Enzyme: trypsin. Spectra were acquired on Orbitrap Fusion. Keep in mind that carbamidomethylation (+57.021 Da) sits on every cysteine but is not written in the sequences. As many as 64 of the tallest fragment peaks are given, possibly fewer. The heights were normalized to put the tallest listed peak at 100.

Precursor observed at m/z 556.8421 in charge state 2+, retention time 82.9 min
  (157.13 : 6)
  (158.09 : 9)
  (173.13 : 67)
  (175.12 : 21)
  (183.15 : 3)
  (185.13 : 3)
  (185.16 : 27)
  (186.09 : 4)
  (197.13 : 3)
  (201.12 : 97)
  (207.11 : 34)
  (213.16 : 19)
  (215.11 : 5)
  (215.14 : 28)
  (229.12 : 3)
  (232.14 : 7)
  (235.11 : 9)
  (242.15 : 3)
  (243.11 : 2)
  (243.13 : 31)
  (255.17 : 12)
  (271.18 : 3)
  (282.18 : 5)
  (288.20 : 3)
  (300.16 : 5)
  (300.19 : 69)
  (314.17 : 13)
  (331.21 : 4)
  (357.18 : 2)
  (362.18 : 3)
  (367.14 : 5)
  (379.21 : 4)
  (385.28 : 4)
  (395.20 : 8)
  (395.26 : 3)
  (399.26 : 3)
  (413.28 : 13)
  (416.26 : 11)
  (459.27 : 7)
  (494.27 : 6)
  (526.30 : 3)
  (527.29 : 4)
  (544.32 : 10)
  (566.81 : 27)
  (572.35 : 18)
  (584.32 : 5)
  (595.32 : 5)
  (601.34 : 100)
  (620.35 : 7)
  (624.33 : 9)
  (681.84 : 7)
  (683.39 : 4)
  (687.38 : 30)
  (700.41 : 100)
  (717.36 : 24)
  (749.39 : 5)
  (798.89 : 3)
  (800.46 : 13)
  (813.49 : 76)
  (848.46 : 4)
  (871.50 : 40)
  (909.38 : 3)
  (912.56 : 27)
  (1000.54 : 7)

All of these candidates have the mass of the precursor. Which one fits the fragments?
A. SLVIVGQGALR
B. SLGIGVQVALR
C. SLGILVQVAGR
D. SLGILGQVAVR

A
Per candidate, the matched b and y ions number 11 for A, 4 for B, 4 for C and 4 for D.

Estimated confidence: 99%
Fragment matches: 157.13 [int AL-CO] | 158.09 [y1-NH3] | 173.13 [a2] | 175.12 [y1] | 185.13 [int AL] | 185.16 [int LV-CO] | 186.09 [int GQ] | 201.12 [b2] | 213.16 [int LV] | 242.15 [int GAL] | 243.11 [int GQG] | 271.18 [y2-NH3] | 282.18 [b3-H2O] | 288.20 [y2] | 300.19 [b3] | 385.28 [a4] | 395.26 [b4-H2O] | 413.28 [b4] | 416.26 [y4] | 527.29 [y5-NH3] | 544.32 [y5] | 584.32 [y6-NH3] | 601.34 [y6] | 683.39 [y7-NH3] | 700.41 [y7] | 813.49 [y8] | 912.56 [y9]
Probable co-eluting peptide: AYADDQRVEGAIFGR (3+, m/z 556.61): 232.14 [y2] | 235.11 [b2] | 379.21 [y3] | 620.35 [y6] | 749.39 [y7] | 848.46 [y8]